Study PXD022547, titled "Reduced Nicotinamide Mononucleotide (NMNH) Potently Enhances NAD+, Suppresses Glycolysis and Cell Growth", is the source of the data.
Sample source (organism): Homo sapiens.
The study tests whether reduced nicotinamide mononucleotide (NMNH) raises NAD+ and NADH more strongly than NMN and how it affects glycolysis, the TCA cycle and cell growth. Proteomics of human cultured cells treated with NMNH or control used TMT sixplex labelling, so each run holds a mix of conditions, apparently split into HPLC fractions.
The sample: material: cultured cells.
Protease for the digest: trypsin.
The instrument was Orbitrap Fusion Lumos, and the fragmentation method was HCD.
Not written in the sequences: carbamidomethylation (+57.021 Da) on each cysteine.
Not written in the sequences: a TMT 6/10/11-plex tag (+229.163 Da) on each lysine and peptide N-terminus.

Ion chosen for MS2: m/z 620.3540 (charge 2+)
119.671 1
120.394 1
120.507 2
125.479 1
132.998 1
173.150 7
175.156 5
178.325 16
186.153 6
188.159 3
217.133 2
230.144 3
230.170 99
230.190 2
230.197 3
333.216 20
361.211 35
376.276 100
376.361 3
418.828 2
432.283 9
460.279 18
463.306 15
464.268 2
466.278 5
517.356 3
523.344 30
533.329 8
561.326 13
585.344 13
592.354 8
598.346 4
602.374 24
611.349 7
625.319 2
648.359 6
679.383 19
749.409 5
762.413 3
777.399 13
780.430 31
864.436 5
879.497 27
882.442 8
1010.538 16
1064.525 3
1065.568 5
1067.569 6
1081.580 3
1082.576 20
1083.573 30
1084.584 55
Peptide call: MVTSESK [firm, 99%]
Molecular formula: C47[13C]8H96N10[15N]2O17S
Monoisotopic mass: 1238.6946 Da
Mass error: -0.9 ppm
Share of listed intensity explained: 60%
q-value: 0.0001
Taxon: Homo sapiens
Fragment annotation: 230.170 [whole tag]; 333.216 [a1]; 361.211 [b1]; 376.276 [y1]; 432.283 [a2]; 460.279 [b2]; 463.306 [y2]; 533.329 [a3]; 561.326 [b3]; 592.354 [y3]; 611.349 [prec-H2O^2+]; 648.359 [b4]; 679.383 [y4]; 749.409 [a5]; 762.413 [y5-H2O]; 777.399 [b5]; 780.430 [y5]; 864.436 [b6]; 879.497 [y6]